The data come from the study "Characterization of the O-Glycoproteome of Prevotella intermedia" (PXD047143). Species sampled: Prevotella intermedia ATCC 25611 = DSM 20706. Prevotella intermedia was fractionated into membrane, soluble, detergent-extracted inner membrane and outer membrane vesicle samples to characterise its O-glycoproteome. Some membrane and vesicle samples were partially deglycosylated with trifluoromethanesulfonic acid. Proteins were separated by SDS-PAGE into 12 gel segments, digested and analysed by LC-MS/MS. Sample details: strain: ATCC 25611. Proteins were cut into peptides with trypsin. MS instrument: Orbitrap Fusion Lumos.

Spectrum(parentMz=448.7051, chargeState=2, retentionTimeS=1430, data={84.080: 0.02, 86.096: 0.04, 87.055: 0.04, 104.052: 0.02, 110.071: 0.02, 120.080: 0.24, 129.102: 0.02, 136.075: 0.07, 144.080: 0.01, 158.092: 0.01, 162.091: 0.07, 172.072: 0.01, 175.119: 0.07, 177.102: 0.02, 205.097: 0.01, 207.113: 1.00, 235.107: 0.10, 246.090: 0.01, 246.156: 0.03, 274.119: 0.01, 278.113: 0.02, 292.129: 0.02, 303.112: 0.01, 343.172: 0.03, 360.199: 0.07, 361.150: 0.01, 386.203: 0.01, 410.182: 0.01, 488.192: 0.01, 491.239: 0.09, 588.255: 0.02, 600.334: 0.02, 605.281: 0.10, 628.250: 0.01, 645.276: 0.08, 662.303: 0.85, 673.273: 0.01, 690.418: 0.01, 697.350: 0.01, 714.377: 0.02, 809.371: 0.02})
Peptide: SFGNMNAR, secure
Modifications: none
Theoretical neutral mass: 895.3970 Da
Intensity explained: 88%
Backbone bonds with an ion: 7 of 7
Identified fragments:
207.113 a2
662.303 y6
120.080 imm F
235.107 b2
605.281 y5
491.239 y4
645.276 y6-NH3
175.119 y1
360.199 y3
87.055 imm N
343.172 y3-NH3
246.156 y2
292.129 b3
588.255 y5-NH3
809.371 y7
177.102 int(FG-CO)
104.052 imm M
205.097 int(FG)
172.072 int(GN)
158.092 y1-NH3
274.119 b3-H2O
303.112 int(GNM)
246.090 int(NM)